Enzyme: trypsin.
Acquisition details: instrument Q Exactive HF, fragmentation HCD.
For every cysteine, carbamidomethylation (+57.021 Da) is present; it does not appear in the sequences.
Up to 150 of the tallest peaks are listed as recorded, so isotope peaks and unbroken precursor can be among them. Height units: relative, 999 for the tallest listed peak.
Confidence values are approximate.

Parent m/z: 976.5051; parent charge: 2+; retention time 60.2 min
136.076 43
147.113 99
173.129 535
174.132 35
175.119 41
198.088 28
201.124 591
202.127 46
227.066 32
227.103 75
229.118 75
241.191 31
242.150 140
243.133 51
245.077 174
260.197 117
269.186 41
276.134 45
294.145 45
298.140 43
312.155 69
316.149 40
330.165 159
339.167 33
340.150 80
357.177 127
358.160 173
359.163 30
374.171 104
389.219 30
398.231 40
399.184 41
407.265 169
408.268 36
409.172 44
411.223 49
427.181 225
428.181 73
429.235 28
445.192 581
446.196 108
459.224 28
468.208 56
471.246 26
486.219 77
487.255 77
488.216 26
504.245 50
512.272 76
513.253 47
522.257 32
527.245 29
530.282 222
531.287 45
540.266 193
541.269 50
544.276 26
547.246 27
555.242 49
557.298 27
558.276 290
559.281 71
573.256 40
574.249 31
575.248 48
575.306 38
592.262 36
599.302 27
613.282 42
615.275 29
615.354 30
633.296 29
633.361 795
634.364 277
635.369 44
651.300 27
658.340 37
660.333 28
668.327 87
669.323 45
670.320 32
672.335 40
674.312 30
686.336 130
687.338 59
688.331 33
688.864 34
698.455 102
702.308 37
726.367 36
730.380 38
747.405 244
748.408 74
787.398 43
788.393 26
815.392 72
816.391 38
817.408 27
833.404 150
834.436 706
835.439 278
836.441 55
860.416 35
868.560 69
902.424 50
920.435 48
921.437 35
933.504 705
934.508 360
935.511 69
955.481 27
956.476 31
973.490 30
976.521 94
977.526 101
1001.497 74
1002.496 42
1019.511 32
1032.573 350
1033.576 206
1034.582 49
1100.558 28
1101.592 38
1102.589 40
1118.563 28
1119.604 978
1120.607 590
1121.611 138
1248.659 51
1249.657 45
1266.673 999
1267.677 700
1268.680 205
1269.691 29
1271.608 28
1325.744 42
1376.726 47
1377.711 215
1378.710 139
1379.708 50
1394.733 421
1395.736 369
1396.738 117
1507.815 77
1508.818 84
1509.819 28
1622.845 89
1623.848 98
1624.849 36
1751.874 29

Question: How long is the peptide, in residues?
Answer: A total of 17 residues.

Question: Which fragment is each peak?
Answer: y1 (147.11), y2 (260.20), y3 (407.27), y5 (633.36), y6 (747.41), y7 (834.44), y8 (933.50), y9 (1032.57), y10 (1119.60), y11 (1266.67), y12 (1394.73), y13 (1507.82), y14 (1622.85), y15 (1751.87), b2 (201.12), b3 (330.17), b4 (445.19), b5 (558.28), b6 (686.34), b7 (833.40), b8 (920.44), b9 (1019.51), b10 (1118.56), y5-H2O (615.35), y6-NH3 (730.38), y7-NH3 (817.41), y10-H2O (1101.59), y11-H2O (1248.66), y12-H2O (1376.73), y12-NH3 (1377.71), y12-H2O^2+ (688.86), b3-H2O (312.16), b4-H2O (427.18), b5-H2O (540.27), b6-H2O (668.33), b7-H2O (815.39), b8-H2O (902.42), b9-H2O (1001.50), b10-H2O (1100.56), a2 (173.13), a5 (530.28), a6 (658.34), internal-ED-H2O (227.07), internal-PE (227.10), internal-DL (229.12), internal-LQ (242.15), internal-LE (243.13), internal-ED (245.08), internal-QF (276.13), internal-LED-H2O (340.15), internal-DLQ (357.18), internal-LED (358.16), internal-PEF (374.17), internal-LQF (389.22), internal-LEDL (471.25), internal-EDLQ (486.22), internal-PEFL (487.26), internal-NPEF (488.22), internal-DLQF (504.25), a2 isotope (174.13), b2 isotope (202.13), internal-LED isotope (359.16), y3 isotope (408.27), b4-H2O isotope (428.18), b4 isotope (446.20), a5 isotope (531.29), b5-H2O isotope (541.27), b5 isotope (559.28), y5 isotope (634.36), y5 2nd isotope (635.37), b6 isotope (687.34), y6 isotope (748.41), b7-H2O isotope (816.39), y7 isotope (835.44), y7 2nd isotope (836.44), b8 isotope (921.44), y8 isotope (934.51), y8 2nd isotope (935.51), b9-H2O isotope (1002.50), y9 isotope (1033.58), y9 2nd isotope (1034.58), y10-H2O isotope (1102.59), y10 isotope (1120.61), y10 2nd isotope (1121.61), y11-H2O isotope (1249.66), y11 isotope (1267.68), y11 2nd isotope (1268.68), y11 3rd isotope (1269.69), y12-NH3 isotope (1378.71), y12-NH3 2nd isotope (1379.71), y12 isotope (1395.74), y12 2nd isotope (1396.74), y13 isotope (1508.82), y13 2nd isotope (1509.82), y14 isotope (1623.85), y14 2nd isotope (1624.85)

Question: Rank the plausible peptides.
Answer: SLEDLQFSVVSNPEFLK [99%]

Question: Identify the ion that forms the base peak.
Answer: m/z 1266.673 is due to y11, that is, the last 11 residues (FSVVSNPEFLK), charge 1+.